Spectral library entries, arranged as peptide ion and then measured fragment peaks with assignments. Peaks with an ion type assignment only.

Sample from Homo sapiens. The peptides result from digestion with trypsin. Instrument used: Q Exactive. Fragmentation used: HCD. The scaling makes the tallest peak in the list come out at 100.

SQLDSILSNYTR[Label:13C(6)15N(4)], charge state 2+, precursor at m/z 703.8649
m/z=101.07; height=9; id=imm(Q)
m/z=136.08; height=8; id=imm(Y)
m/z=173.13; height=15; id=int. SI-CO
m/z=183.11; height=3; id=int. SI-H2O
m/z=185.13; height=16; id=y1
m/z=188.10; height=7; id=a2
m/z=199.07; height=16; id=b2-NH3
m/z=199.18; height=8; id=int. IL-CO
m/z=201.12; height=8; id=int. SI
m/z=216.10; height=100; id=b2
m/z=227.17; height=6; id=int. IL
m/z=329.18; height=9; id=b3
m/z=427.18; height=3; id=b4-NH3
m/z=449.24; height=6; id=y3
m/z=563.28; height=10; id=y4
m/z=650.31; height=38; id=y5
m/z=763.39; height=59; id=y6
m/z=876.48; height=19; id=y7
m/z=963.51; height=44; id=y8
m/z=1078.54; height=46; id=y9
m/z=1174.58; height=3; id=y10-NH3
m/z=1191.62; height=40; id=y10
Est. probability: 90%